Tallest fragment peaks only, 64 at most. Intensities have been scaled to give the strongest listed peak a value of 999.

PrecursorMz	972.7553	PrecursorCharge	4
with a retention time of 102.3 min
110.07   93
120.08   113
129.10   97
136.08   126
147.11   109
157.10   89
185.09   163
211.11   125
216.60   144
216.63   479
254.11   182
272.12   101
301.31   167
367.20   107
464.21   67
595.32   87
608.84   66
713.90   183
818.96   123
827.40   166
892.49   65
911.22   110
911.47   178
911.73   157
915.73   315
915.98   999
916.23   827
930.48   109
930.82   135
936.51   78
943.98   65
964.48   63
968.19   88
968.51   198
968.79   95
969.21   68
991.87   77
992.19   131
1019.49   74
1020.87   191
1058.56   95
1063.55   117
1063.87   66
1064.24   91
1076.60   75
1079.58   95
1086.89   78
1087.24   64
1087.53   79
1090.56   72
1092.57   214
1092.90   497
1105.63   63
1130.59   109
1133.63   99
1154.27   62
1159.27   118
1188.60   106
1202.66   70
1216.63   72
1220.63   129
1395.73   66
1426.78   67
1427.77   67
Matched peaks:
y1: 147.11
y10: 1079.58
y11: 1216.63
y11(2+): 608.84
y13: 1426.78
y13(2+): 713.90
y15(2+): 818.96
y16(2+): 892.49
y20(2+): 1076.60
y22(2+): 1133.63
y27(3+): 930.48
y28(3+): 968.19
y29(3+): 991.87
y30(3+): 1020.87
y31(3+): 1063.55
y32(3+): 1092.57
y34(3+): 1159.27
y36(3+): 1220.63
y36(4+): 915.73
y1-H2O: 129.10
b2-H2O: 211.11
b6-H2O: 595.32
p-NH3(4+): 968.51
int(PSS-H2O): 254.11
int(PSS): 272.12
immonium H: 110.07
immonium F: 120.08
y36(4+) isotope: 915.98
y36(4+) 2nd isotope: 916.23
y32(3+) isotope: 1092.90
Peptide candidates:
  [Acetyl]-SVPSSLSQSAINANSHGGPALSFPLPLHAAHNQLLNAK, probability 90%
Formula: C171H271N51O53
Calculated mass: 3887.0078 Da
Precursor mass error: -4.0 ppm
Matched intensity: 60%
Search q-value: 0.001
Protein's organism: Mus musculus
Precursor neutral mass: 3886.992 Da
Order not fixed by the main ion series: S1-V2, P3-S4, S5-L6, N12-H16, P19-S22, P24-L25, P26-L27, A29-A37

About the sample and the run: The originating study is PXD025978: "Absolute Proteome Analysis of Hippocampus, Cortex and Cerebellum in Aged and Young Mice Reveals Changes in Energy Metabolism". Taxonomy: Mus musculus. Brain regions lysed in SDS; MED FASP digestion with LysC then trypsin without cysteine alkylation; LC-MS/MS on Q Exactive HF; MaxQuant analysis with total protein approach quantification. Experimental condition: strain: C57BL/10J; extract: SDS lysate, MED FASP LysC and trypsin digest. Enzymatic digestion was performed using trypsin. Mass spectrometer Q Exactive HF, fragmentation HCD.